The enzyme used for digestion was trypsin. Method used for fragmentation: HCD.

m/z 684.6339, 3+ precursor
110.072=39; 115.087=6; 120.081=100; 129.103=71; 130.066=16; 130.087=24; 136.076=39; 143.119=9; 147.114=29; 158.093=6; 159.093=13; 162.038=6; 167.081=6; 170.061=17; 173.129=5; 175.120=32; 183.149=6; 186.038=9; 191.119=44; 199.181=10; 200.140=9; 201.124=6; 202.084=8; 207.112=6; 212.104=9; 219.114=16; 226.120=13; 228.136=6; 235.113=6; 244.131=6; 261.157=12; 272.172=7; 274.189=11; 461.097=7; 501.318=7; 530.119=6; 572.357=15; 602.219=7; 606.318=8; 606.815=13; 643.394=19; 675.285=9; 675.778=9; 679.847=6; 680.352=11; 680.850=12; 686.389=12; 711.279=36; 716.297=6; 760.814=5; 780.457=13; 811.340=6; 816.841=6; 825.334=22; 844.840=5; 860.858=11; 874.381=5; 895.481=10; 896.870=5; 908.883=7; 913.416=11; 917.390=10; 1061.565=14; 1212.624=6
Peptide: AFSNMAVGYNNVDVEAANK, carrying a potassium ion in place of a proton (+37.956 Da) at an undetermined site
Estimated confidence: outside chance, 30%
Other possibilities: something else (favoured, 70%)
Neutral mass: 2050.880 Da
Identified fragments: 120.081 -> immonium F | 129.103 -> y1-H2O | 191.119 -> a2 | 136.076 -> immonium Y | 147.114 -> y1 | 130.087 -> y1-NH3 | 219.114 -> b2 | 261.157 -> y2 | 917.390 -> y17^2 | 908.883 -> y17-NH3^2 | 244.131 -> y2-NH3 | 228.136 -> internal AVG